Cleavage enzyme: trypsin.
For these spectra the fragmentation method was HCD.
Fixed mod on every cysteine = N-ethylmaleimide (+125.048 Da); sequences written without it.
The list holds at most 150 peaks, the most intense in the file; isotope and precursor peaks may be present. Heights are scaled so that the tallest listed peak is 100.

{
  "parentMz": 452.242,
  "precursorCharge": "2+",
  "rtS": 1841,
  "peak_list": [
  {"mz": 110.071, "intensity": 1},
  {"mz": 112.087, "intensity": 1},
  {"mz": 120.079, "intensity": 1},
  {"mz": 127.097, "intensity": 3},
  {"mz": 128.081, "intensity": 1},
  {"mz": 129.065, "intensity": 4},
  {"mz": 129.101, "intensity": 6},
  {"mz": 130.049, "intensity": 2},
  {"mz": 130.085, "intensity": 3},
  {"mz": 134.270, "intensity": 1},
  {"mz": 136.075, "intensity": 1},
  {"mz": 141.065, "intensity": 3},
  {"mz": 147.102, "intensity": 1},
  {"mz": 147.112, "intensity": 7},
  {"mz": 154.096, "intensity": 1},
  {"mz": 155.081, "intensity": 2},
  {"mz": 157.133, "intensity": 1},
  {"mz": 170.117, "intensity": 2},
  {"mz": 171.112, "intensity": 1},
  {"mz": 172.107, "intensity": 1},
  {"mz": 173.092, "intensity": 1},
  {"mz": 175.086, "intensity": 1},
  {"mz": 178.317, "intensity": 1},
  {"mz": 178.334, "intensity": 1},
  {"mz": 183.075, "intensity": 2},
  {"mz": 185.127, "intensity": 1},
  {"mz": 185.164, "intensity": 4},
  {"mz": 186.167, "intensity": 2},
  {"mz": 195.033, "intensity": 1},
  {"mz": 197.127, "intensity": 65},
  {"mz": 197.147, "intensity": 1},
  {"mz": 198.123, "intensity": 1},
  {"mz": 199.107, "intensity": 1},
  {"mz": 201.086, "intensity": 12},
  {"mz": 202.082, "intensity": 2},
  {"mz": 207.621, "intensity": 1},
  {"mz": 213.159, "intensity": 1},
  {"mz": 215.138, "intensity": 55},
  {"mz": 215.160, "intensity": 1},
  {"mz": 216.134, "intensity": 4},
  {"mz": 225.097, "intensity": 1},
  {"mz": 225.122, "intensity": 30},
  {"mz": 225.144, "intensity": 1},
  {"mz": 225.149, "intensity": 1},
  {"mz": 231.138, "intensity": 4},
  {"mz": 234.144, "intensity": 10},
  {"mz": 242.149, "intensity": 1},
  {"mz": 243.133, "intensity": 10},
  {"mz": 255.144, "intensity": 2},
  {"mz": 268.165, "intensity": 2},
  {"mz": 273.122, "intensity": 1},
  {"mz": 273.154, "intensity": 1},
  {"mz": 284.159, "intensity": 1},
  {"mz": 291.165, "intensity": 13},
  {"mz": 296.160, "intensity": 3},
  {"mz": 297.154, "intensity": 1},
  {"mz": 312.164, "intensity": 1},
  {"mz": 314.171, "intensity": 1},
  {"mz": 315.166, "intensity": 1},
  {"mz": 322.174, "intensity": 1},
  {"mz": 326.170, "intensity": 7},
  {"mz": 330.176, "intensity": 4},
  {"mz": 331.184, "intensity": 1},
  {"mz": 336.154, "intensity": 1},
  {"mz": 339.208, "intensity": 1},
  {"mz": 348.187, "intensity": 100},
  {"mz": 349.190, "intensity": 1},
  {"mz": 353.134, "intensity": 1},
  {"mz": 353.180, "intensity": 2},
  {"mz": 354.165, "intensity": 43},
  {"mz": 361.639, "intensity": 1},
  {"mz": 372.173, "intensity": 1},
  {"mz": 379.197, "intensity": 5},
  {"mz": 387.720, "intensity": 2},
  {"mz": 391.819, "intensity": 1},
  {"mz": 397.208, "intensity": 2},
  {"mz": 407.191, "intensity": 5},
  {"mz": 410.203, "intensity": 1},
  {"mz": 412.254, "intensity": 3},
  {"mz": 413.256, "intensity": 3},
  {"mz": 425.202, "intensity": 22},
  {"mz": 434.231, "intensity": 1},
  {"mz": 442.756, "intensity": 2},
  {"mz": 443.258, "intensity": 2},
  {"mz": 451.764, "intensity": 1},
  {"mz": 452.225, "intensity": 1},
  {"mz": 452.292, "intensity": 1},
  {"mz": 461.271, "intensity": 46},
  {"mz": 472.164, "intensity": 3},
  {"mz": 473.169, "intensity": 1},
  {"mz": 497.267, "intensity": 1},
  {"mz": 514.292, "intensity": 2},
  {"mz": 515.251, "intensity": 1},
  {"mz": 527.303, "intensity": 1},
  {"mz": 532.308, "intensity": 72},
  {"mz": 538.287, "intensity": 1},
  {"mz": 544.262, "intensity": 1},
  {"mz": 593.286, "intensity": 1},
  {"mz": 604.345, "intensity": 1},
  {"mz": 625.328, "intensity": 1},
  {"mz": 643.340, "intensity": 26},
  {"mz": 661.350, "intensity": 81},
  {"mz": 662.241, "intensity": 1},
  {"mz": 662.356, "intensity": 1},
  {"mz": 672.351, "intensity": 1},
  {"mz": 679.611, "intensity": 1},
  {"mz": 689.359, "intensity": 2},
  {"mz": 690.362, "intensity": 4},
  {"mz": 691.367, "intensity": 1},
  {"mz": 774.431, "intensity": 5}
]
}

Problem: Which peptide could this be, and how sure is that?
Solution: ELEALGGSK
Est. probability: 99%
Could also be: none

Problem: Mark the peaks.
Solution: 147.112 (y1); 234.144 (y2); 291.165 (y3); 348.187 (y4); 461.271 (y5); 231.138 (y5 2+); 532.308 (y6); 661.350 (y7); 774.431 (y8); 387.720 (y8 2+); 243.133 (b2); 372.173 (b3); 129.101 (y1-H2O); 130.085 (y1-NH3); 216.134 (y2-H2O); 273.154 (y3-H2O); 330.176 (y4-H2O); 443.258 (y5-H2O); 514.292 (y6-H2O); 643.340 (y7-H2O); 322.174 (y7-H2O 2+); 225.122 (b2-H2O); 354.165 (b3-H2O); 425.202 (b4-H2O); 538.287 (b5-H2O); 215.138 (a2); 157.133 (int(AL-CO)); 171.112 (int(LG)); 173.092 (int(EA-CO)); 183.075 (int(EA-H2O)); 185.127 (int(AL)); 201.086 (int(EA)); 202.082 (int(GGS)); 242.149 (int(ALG)); 296.160 (int(LEA-H2O)); 314.171 (int(LEA)); 315.166 (int(LGGS)); 349.190 (y4 isotope); 662.356 (y7 isotope)

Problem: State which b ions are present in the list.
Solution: b2 and b3.

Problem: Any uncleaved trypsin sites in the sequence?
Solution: There are none.

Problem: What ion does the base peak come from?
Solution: The peak at m/z 348.187 is assigned to y4, which represents the last 4 residues (GGSK), charge 1+.

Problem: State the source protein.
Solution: Eukaryotic translation initiation factor 2A (Rt10032_c01g0023, A0A511K7L2, Rhodotorula toruloides), residues 614 to 622; the same sequence is also encoded elsewhere (other genes: 1).